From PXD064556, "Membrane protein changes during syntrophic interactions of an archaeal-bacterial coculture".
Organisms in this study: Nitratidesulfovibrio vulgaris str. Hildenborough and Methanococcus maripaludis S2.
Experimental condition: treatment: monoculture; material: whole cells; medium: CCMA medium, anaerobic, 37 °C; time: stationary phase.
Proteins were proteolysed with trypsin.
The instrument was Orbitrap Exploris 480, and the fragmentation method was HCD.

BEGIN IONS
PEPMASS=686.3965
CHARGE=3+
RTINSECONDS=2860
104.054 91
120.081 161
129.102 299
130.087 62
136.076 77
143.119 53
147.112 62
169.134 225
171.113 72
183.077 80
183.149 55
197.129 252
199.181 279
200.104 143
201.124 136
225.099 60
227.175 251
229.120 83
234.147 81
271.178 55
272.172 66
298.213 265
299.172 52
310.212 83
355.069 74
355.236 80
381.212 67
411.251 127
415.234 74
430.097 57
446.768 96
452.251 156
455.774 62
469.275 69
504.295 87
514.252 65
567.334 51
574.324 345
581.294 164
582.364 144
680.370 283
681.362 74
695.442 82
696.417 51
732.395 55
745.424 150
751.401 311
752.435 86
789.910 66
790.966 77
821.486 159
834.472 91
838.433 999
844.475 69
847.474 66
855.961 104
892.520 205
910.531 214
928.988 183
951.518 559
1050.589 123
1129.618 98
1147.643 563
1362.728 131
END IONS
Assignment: ILAVAGGIGSAPVISAVEAFSK
Confidence in the match: 0.99
Mods: none
Formula: C94H157N23O28
Theoretical neutral mass: 2056.1568 Da
Precursor mass error: +5.3 ppm
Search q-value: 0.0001
Species: Methanococcus maripaludis
Measured neutral mass: 2056.168 Da
Peak assignments: 120.081 -> immonium F, 129.102 -> y1-H2O, 130.087 -> y1-NH3, 143.119 -> AV-CO internal, 147.112 -> y1, 169.134 -> PV-CO internal, 171.113 -> AV internal, 197.129 -> PV internal, 199.181 -> a2, 201.124 -> IS internal, 227.175 -> b2, 229.120 -> VE internal, 234.147 -> y2, 298.213 -> b3, 299.172 -> AVAG internal, 310.212 -> PVI internal, 355.236 -> LAVA internal, 381.212 -> y3, 452.251 -> y4, 574.324 -> y11++, 581.294 -> y5, 582.364 -> b7, 680.370 -> y6, 695.442 -> b8, 751.401 -> y7, 821.486 -> b10-H2O, 838.433 -> y8, 892.520 -> b11-H2O, 910.531 -> b11, 951.518 -> y9, 1050.589 -> y10, 1129.618 -> y11-H2O, 1147.643 -> y11, 1362.728 -> y14